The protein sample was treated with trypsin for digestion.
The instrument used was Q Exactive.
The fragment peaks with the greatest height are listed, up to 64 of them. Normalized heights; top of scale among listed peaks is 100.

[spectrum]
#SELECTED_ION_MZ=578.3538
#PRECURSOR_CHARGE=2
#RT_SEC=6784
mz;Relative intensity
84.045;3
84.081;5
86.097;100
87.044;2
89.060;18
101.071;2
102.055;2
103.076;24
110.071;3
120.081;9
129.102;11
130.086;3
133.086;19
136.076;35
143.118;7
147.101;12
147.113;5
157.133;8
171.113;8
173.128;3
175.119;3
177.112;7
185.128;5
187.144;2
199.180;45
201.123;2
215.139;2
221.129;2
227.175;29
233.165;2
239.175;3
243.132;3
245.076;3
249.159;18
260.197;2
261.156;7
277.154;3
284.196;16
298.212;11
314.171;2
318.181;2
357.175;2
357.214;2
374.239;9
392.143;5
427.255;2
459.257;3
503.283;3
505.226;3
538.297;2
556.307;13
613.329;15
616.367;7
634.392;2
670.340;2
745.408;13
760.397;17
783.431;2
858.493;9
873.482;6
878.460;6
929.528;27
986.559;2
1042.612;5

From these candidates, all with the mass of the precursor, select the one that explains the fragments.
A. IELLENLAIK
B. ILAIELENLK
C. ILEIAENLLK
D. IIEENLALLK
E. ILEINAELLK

Answer: B
Matched b and y fragment ions: 4 for A, 11 for B, 7 for C, 6 for D and 6 for E.

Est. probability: 99%
Peak annotations:
84.045	immonium E-H2O
84.081	immonium K-NH3
86.097	immonium L/I
102.055	immonium E
129.102	y1-H2O
130.086	y1-NH3
147.113	y1
157.133	LA-CO internal
185.128	LA internal
199.180	a2
215.139	IE-CO internal
227.175	b2
243.132	IE internal
260.197	y2
298.212	b3
314.171	AIE internal
357.175	LEN internal
357.214	y3-NH3
374.239	y3
427.255	LAIE internal
503.283	y4
616.367	y5
745.408	y6
858.493	y7
929.528	y8
1042.612	y9
Looks chimeric with: GILLFGPPGTGK (2+, m/z 578.84): b2 171.113, b3 284.196, y5 459.257, y6 556.307, y7 613.329, y8 760.397, y9 873.482